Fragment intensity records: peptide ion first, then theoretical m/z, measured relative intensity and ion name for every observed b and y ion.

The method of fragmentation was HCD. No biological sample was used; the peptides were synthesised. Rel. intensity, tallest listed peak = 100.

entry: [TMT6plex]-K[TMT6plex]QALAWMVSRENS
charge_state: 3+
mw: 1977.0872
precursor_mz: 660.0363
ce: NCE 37
#m/z (Th);I(rel);annotation
485.826;100;b5(2+)
393.766;89;b3(2+)
450.308;82;b4(2+)
578.866;64;b6(2+)
358.247;52;b2(2+)
644.386;37;b7(2+)
1079.494;28;y9
822.377;27;y7
294.218;23;b1(2+)
691.337;23;y6
1008.457;22;y8
587.428;17;b1
693.920;17;b8(2+)
592.269;13;y5
786.524;9;b3
1192.578;9;y10
899.608;8;b4
970.645;8;b5
1263.615;7;y11
106.050;6;y1
505.237;5;y4
1391.674;5;y12
715.487;4;b2
737.436;4;b9(2+)
220.093;3;y2

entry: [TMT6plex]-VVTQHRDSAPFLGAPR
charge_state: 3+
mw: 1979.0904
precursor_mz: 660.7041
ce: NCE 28
#m/z (Th);I(rel);annotation
660.383;100;y6
660.865;52;b10(2+)
175.119;23;y1
757.436;14;y7
819.452;11;b13(2+)
612.338;9;b9(2+)
915.505;9;y9
1030.532;9;y10
734.399;8;b11(2+)
828.473;8;y8
903.497;8;b15(2+)
329.239;7;b1
826.437;7;y15(2+)
533.304;6;b7(2+)
657.413;6;b4
272.172;5;y2
854.970;5;b14(2+)
776.903;4;y14(2+)
400.230;3;y4
428.307;3;b2
475.790;3;b6(2+)
513.314;3;y5
529.355;3;b3
790.941;3;b12(2+)
576.820;2;b8(2+)
662.349;2;y12(2+)
794.472;2;b5
343.209;1;y3
726.379;1;y13(2+)

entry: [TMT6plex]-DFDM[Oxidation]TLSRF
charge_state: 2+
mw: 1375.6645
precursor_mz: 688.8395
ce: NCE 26
#m/z (Th);I(rel);annotation
607.292;100;b3
770.387;41;y6
606.300;36;b8(2+)
345.197;25;b1
968.460;15;b6
522.303;9;y4
855.376;9;b5
1032.482;9;y8
492.266;6;b2
623.351;5;y5
754.328;5;b4
322.187;4;y2
1055.492;4;b7
409.219;3;y3
166.086;2;y1
885.413;2;y7

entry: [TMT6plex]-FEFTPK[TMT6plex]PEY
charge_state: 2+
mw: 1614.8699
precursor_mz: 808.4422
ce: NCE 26
#m/z (Th);I(rel);annotation
604.858;100;b6(2+)
717.905;80;b8(2+)
862.487;72;y5
754.397;54;b4
506.281;42;b2
963.535;28;y6
1110.603;27;y7
653.350;26;b3
1239.646;23;y8
377.239;17;b1
1208.708;11;b6
408.177;8;y3
765.434;4;y4

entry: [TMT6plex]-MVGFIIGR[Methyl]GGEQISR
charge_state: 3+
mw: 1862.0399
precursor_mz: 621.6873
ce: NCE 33
#m/z (Th);I(rel);annotation
616.363;100;b10(2+)
587.852;87;b9(2+)
744.913;83;b12(2+)
844.971;69;b14(2+)
175.119;66;y1
746.379;54;y7
777.453;54;b5
801.455;53;b13(2+)
664.369;50;b4
680.884;49;b11(2+)
600.346;47;y11(2+)
751.926;38;y14(2+)
503.294;30;y4
361.211;29;b1
702.391;22;y13(2+)
559.341;19;b8(2+)
517.301;14;b3
890.537;13;b6
916.496;11;y8
460.279;10;b2
375.235;8;y3
262.151;7;y2

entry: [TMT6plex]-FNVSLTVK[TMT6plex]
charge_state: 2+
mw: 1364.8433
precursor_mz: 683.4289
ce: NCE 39
#m/z (Th);I(rel);annotation
376.276;100;y1
491.282;86;b2
776.508;68;y5
677.382;60;b4
377.239;56;b1
576.392;56;y3
590.350;49;b3
475.344;43;y2
891.514;39;b6
689.476;35;y4
790.466;34;b5
989.619;34;y7
990.582;31;b7
875.576;27;y6